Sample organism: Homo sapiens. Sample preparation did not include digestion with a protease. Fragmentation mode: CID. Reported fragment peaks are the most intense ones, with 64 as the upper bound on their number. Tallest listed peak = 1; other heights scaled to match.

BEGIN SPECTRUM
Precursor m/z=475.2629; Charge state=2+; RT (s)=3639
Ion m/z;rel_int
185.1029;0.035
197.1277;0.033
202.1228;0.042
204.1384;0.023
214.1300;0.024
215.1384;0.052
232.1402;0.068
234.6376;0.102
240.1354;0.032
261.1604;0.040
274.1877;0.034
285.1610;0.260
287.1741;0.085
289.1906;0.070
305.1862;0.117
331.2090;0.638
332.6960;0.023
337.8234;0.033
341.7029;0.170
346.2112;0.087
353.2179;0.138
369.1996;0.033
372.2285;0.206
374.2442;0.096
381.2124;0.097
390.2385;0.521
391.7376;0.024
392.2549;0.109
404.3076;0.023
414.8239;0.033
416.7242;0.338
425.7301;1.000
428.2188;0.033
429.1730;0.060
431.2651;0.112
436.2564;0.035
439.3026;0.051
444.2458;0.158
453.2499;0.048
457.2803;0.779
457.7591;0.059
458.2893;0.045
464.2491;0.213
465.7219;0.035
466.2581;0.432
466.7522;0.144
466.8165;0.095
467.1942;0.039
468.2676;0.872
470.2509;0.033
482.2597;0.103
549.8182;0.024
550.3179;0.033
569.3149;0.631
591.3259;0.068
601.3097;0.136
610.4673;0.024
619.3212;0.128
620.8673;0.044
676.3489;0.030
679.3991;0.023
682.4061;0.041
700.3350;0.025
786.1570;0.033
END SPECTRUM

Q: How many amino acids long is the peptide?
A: The peptide is 9 residues long.

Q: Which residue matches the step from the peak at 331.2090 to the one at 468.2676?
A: The distance between the peaks is 137.0586, which fits the residue mass of histidine (H), 137.0589.

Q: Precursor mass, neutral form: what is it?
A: The expression (m/z − 1.00728) × 2 evaluates to 948.511 Da.

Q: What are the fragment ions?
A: {"274.19": "y2 +RV", "331.21": "y3 +G", "468.27": "y4 +H", "234.64": "y4^2", "569.31": "y5 +T", "285.16": "y5^2", "682.41": "y6 +L", "341.70": "y6^2", "381.21": "b4", "482.26": "b5 +T", "619.32": "b6 +H", "416.72": "b8^2 +GR", "332.70": "y6-H2O^2", "464.25": "b5-H2O", "601.31": "b6-H2O", "240.14": "a3", "353.22": "a4", "591.33": "a6", "466.26": "prec-H2O^2", "466.75": "prec-NH3^2", "197.13": "int LT-H2O", "214.13": "int GR", "215.14": "int LT"}

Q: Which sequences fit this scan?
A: [Gln->pyro-Glu]-QGVLTHGRV - almost certain

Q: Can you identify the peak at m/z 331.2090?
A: The peak at m/z 331.2090 is y3: the last 3 residues (GRV), charge 1+.

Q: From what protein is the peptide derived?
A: Small ribosomal subunit protein eS6 (RPS6, P62753), residues 65 to 73.

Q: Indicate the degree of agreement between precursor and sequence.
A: The m/z calculates to 475.2643, so the error is -3.0 ppm.